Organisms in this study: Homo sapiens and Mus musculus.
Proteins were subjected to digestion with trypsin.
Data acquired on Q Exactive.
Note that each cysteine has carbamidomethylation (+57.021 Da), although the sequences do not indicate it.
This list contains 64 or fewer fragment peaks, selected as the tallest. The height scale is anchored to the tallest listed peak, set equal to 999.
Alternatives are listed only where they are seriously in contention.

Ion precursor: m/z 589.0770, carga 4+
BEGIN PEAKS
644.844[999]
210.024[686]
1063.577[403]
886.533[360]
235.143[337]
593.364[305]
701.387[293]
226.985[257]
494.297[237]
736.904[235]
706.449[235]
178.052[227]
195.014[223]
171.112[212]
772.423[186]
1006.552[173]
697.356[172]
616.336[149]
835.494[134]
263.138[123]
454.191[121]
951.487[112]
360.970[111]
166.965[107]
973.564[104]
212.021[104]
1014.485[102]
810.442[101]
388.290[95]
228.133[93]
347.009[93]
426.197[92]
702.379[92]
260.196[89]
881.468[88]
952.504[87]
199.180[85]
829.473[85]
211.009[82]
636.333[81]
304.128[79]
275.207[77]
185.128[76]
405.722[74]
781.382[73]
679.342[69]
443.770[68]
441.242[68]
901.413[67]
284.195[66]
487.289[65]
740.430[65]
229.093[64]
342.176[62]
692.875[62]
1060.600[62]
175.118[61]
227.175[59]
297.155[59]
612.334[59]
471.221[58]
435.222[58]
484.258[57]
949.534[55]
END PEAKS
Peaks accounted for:
y13^2+: 644.844
y8: 886.533
a2: 235.143
y14^2+: 701.387
y15^2+: 736.904
internal VA: 171.112
y16^2+: 772.423
b6: 697.356
y12^2+: 616.336
b2: 263.138
y9: 973.564
b7: 810.442
y3: 388.290
internal LGG: 228.133
b8: 881.468
b9: 952.504
internal LL-CO: 199.180
y13-NH3^2+: 636.333
y2: 275.207
internal LA: 185.128
b6-H2O: 679.342
y8^2+: 443.770
y9^2+: 487.289
internal GGN: 229.093
internal LGGN: 342.176
y14-NH3^2+: 692.875
y10: 1060.600
internal LL: 227.175
internal PSAKDI: 612.334
internal ASYL: 435.222
Interpretation: YVASYLLAALGGNSSPSAKDIKK
Match confidence: very strong
Next best: none
PTMs: none
Chemical formula: C106H173N27O33
Monoisotopic mass: 2352.2689 Da
Precursor mass error: +4.2 ppm
Share of listed intensity explained: 49%
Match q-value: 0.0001
Measured neutral mass: 2352.279 Da
Residues the ladder does not order: Y1-V2, A3-L6, G12-N13, P16-D20